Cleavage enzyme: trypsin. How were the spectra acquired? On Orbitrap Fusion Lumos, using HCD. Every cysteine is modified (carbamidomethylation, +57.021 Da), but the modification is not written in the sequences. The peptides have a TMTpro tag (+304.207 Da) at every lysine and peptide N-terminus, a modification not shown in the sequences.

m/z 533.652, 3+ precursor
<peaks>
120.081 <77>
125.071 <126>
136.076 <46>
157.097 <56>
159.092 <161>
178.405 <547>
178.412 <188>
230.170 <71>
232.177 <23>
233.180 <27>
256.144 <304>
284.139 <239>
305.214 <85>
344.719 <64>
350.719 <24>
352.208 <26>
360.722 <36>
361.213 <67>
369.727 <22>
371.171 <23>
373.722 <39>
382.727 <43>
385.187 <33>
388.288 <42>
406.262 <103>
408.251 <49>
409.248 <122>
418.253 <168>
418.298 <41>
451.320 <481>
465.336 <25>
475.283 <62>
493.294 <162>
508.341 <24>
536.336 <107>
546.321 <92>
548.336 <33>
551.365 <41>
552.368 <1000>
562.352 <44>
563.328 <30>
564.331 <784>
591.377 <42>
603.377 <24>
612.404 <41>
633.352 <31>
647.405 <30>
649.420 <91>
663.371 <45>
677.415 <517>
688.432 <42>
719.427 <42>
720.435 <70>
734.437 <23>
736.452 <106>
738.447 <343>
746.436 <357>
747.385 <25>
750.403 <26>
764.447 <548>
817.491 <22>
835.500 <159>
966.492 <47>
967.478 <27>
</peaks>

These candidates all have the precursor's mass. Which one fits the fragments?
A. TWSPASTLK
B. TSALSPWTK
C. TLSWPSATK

Candidate B: TSALSPWTK. The counts of b and y ions that match are 2 for A, 11 for B and 3 for C.

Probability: 0.99
Ions assigned: y(1) +K = 451.320; y(2) +T = 552.368; y(3) +W = 738.447; y(3)^2 = 369.727; y(4) +P = 835.500; y(4)^2 = 418.253; b(1) +T = 406.262; b(2) +S = 493.294; b(3) +A = 564.331; b(4) +L = 677.415; b(5) +S = 764.447; y(3)-18 = 720.435; y(3)-18^2 = 360.722; y(3)-17^2 = 361.213; y(4)-18 = 817.491; y(4)-18^2 = 409.248; b(2)-18 = 475.283; b(3)-18 = 546.321; b(5)-18 = 746.436; a(3) = 536.336; a(4) = 649.420; a(5) = 736.452; int(PW-28) = 256.144; int(PW) = 284.139; int(SPW) = 371.171; int(PWT) = 385.187; imm W = 159.092; cleaved tag = 305.214